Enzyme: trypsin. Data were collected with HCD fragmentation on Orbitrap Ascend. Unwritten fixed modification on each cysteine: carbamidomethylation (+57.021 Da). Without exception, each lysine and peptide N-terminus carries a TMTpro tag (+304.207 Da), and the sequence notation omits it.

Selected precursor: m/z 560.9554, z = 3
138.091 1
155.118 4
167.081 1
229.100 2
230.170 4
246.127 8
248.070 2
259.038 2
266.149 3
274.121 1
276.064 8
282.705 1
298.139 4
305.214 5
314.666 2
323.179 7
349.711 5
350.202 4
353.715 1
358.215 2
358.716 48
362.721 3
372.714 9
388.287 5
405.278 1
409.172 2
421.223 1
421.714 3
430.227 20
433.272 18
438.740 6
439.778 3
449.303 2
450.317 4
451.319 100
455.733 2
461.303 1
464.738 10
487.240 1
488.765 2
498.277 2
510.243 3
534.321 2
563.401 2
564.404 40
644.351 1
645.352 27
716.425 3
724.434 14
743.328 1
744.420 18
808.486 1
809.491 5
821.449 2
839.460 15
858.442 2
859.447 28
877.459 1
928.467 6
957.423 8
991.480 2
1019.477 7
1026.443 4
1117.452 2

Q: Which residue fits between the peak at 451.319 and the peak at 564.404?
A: The residue mass of leucine or isoleucine (L/I) is 113.084, which matches the gap of 113.085.

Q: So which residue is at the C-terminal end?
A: It is lysine (K).

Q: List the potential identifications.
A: QET[Phospho]VDCLK (99%)

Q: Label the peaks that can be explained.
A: 451.319 is y(1); 564.404 is y(2); 859.447 is b(5)-H3PO4; 645.352 is b(3)-H3PO4; 744.420 is b(4)-H3PO4; 433.272 is b(1); 839.460 is y(4); 724.434 is y(3); 246.127 is internal CL-CO; 276.064 is internal DC; 957.423 is b(5); 1019.477 is b(6)-H3PO4; 305.214 is tag ion; 362.721 is y(3)^2; 821.449 is y(4)-H2O; 1117.452 is b(6); 534.321 is a(2); 248.070 is internal DC-CO; 274.121 is internal CL; 405.278 is a(1); 743.328 is b(3); 282.705 is y(2)^2

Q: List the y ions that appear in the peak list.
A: y1, y2, y3 and y4.

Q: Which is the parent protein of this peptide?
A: Calcium/calmodulin-dependent protein kinase type II subunit delta (CAMK2D, Q13557), residues 285 to 292 (shared; other genes: 1).

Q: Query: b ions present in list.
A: b1, b3, b5 and b6.

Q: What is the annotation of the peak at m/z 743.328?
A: m/z 743.328 is identified as b(3), representing the first 3 residues (QET), charge 1+.